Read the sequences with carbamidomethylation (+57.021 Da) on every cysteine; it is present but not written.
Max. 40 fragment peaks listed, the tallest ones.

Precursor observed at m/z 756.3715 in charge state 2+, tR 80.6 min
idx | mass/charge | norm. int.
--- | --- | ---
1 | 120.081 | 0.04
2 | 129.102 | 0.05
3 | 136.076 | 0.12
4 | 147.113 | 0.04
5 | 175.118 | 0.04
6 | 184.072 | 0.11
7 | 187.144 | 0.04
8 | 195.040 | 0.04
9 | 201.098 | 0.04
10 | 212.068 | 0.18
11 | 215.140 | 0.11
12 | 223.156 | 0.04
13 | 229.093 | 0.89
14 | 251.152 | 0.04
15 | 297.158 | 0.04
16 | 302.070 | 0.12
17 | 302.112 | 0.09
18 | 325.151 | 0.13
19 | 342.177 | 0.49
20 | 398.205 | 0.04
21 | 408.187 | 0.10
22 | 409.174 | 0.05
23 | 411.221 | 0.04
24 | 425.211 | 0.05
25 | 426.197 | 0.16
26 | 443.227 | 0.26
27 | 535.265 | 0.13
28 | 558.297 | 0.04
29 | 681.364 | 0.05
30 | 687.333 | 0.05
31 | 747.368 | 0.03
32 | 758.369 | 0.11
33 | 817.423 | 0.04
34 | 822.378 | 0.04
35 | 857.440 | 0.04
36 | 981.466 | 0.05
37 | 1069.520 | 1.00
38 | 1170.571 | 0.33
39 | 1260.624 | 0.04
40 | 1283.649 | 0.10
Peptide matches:
* NNLTPDVAEFYTK (very high)
Mods: none | Theoretical neutral mass: 1510.7304 Da | Matched intensity: 83% | Bond coverage: 9 of 12 | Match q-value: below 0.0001 | From protein: Peptide methionine sulfoxide reductase MsrA (msrA, A0A3Q8CD39) | Order taken from the database: P5-D6, Y11-T12
Explained peaks: [(1069.520, "y9"), (229.093, "b2"), (342.177, "b3"), (1170.571, "y10"), (443.227, "b4"), (212.068, "b2-17"), (426.197, "b4-17"), (325.151, "b3-17"), (535.265, "y9^2"), (136.076, "imm Y"), (215.140, "int. LT"), (758.369, "y6"), (1283.649, "y11"), (129.102, "y1-18"), (425.211, "b4-18"), (687.333, "y5"), (147.113, "y1"), (201.098, "a2"), (120.081, "imm F"), (558.297, "y4"), (187.144, "int. LT-28"), (857.440, "y7"), (411.221, "y3"), (747.368, "prec-18^2")]

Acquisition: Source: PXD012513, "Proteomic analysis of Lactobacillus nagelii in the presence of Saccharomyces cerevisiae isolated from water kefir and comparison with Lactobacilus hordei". Experimental condition: organism: Liquorilactobacillus hordei; strain: TMW 1.1822; material: whole culture cells; treatment: none (single culture); time: 10 hour; medium: water kefir medium. Cleaved with trypsin. Peptides were fragmented with HCD and the spectra were recorded on Q Exactive HF.